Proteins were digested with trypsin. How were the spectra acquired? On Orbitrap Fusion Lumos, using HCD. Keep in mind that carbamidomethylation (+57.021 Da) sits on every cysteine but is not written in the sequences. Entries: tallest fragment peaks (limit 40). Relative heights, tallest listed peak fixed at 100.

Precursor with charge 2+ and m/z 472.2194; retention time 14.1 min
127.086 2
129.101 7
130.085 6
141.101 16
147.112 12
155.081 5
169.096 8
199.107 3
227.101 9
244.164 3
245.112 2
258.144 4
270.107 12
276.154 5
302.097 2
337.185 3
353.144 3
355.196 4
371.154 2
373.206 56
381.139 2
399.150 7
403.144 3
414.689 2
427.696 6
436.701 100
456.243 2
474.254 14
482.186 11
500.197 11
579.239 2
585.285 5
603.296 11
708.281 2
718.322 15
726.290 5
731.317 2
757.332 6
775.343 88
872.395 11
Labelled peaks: y1 = 147.112, y2 = 276.154, y3 = 373.206, y4 = 474.254, y5 = 603.296, y6 = 718.322, y7 = 775.343, y8 = 872.395, y8²⁺ = 436.701, b2 = 169.096, y1-H2O = 129.101, y1-NH3 = 130.085, y2-H2O = 258.144, y3-H2O = 355.196, y4-H2O = 456.243, y5-H2O = 585.285, y7-H2O = 757.332, y8-H2O²⁺ = 427.696, a2 = 141.101, int(PG-CO) = 127.086, int(PG) = 155.081, int(TP) = 199.107, int(PE) = 227.101, int(PGD) = 270.107, int(GDE) = 302.097, int(PGDE) = 399.150, int(GDET) = 403.144, int(PGDET) = 500.197
Candidates:
1) APGDETPEK: 99%
Bonds covered: 8 of 8
Order taken from the database: none